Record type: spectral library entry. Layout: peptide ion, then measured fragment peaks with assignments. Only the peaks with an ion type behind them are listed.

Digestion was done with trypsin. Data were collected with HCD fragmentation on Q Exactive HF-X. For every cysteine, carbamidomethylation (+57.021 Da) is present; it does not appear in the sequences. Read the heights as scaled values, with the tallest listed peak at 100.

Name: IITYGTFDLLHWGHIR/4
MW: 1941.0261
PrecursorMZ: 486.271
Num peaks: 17
110.073 14 immonium H
120.083 41 immonium F
136.078 27 immonium Y
175.122 16 y1
199.183 100 a2
227.179 42 b2
310.217 34 b3-H2O
403.220 24 y6++
459.762 11 y7++
482.290 23 y4
573.820 21 y9++
647.354 21 y10++
668.372 35 y5
717.387 14 y12-H2O++
726.390 40 y12++
805.432 27 y6
918.516 11 y7
Certainty: 0.99